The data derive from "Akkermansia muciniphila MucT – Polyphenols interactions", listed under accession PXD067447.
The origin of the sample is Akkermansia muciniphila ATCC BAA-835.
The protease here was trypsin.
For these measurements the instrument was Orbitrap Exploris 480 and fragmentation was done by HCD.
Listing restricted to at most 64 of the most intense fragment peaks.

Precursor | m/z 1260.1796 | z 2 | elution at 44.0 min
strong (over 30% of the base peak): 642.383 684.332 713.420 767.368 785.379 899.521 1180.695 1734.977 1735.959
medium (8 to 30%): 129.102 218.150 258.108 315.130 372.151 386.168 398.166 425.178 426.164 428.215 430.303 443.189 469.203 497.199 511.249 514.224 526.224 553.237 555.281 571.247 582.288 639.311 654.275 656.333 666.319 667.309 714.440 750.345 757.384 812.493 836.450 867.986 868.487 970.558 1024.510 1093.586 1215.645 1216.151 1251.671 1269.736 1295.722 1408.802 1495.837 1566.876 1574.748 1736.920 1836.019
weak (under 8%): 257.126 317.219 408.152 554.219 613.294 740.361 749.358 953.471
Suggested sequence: AGQDAAGLTPAASLDPLASVAPDLVAK, probability 0.99
Explained intensity: 76%
Cleavages seen: 20 of 26
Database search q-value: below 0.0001
Organism: Akkermansia muciniphila
Observed mass: 2518.345 Da
Residues whose order the peaks leave open: A1-Q3, P10-A11, P16-L17, P22-D23, A26-K27
Fragment ions: 129.102: y1-H2O, 218.150: y2, 257.126: b3, 258.108: int. DAA, 315.130: int. QDA, 317.219: y3, 372.151: b4, 386.168: int. QDAA, 425.178: b5-H2O, 426.164: b5-NH3, 430.303: y4, 443.189: b5, 497.199: b6-NH3, 514.224: b6, 553.237: b7-H2O, 554.219: b7-NH3, 555.281: int. PAASLD, 571.247: b7, 642.383: y6, 656.333: a8, 666.319: b8-H2O, 667.309: b8-NH3, 684.332: b8, 713.420: y7, 757.384: a9, 767.368: b9-H2O, 785.379: b9, 812.493: y8, 867.986: y18 2+, 868.487: y18 2+ 13C, 899.521: y9, 953.471: b11, 970.558: y10, 1024.510: b12, 1180.695: y12, 1215.645: y26-H2O 2+, 1216.151: y26-NH3 2+, 1295.722: y13, 1408.802: y14, 1495.837: y15, 1566.876: y16, 1734.977: y18, 1836.019: y19